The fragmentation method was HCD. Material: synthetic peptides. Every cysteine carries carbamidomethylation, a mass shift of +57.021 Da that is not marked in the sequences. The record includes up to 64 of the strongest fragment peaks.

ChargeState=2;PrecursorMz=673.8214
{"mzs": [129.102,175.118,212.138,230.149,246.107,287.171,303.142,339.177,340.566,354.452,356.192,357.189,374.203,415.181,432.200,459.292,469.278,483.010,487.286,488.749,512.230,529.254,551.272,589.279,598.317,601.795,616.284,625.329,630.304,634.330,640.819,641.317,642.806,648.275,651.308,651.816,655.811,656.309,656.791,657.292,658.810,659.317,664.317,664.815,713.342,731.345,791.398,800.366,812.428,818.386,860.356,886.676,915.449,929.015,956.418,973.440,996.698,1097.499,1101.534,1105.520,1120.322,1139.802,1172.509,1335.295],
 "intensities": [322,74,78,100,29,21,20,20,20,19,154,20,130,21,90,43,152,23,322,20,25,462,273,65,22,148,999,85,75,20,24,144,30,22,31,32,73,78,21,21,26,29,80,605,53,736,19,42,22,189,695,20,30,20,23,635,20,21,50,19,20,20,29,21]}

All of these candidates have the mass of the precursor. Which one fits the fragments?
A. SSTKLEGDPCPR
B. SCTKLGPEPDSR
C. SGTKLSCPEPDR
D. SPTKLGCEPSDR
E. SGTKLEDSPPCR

E (SGTKLEDSPPCR).

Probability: 0.99
Fragment annotation:
y1: 175.118
y3: 432.200
y4: 529.254
y5: 616.284
y7: 860.356
y8: 973.440
y9: 1101.534
y9^2+: 551.272
y10^2+: 601.795
y11^2+: 630.304
b3: 246.107
b4: 374.203
b5: 487.286
b8: 818.386
b9: 915.449
b11: 1172.509
y3-NH3: 415.181
y4-NH3: 512.230
y8-NH3: 956.418
b4-H2O: 356.192
b5-H2O: 469.278
b6-H2O: 598.317
b7-H2O: 713.342
b8-H2O: 800.366
a5: 459.292
p-H2O^2+: 664.815
TK-H2O internal: 212.138
TK internal: 230.149
GTK internal: 287.171